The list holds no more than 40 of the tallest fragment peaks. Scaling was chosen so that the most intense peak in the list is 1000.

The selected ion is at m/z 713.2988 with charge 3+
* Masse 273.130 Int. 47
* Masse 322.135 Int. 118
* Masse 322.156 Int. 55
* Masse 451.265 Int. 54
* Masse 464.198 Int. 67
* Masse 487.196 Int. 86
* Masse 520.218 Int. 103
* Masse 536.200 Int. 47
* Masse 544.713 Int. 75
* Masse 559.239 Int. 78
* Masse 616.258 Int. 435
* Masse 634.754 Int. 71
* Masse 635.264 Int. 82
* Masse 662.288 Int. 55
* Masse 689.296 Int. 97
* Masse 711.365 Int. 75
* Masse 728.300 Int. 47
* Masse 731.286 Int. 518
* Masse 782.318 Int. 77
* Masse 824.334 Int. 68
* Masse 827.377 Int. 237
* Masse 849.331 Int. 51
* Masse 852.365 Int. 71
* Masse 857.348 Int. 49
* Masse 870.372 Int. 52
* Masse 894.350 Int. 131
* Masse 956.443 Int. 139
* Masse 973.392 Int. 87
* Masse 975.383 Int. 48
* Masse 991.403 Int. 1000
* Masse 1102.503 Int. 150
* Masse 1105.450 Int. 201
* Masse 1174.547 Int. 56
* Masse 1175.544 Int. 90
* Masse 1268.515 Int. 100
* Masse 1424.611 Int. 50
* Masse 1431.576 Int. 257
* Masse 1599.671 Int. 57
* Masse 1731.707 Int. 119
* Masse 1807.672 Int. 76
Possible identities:
- ASFTNWYYNPYDGSC[Carbamidomethyl]HR | confident, 99%
Chemical formula: C96H124N26O29S
Calculated mass: 2136.8748 Da
Precursor error: -0.1 ppm
Matched intensity: 66%
Bond coverage: 9 of 16
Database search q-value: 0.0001
Measured neutral mass: 2136.875 Da
Assigned peaks: 487.20 y8-H2O++ | 544.71 y9-NH3++ | 559.24 y4 | 616.26 y5 | 634.75 y10++ | 689.30 b6-H2O | 731.29 y6 | 852.37 b7-H2O | 857.35 y13-H2O++ | 870.37 b7 | 894.35 y7 | 973.39 y8-H2O | 991.40 y8 | 1105.45 y9 | 1268.52 y10 | 1431.58 y11 | 1599.67 y12-H2O | 1731.71 y13

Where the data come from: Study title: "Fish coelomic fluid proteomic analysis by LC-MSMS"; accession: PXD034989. enzyme=trypsin. Run on timsTOF Pro.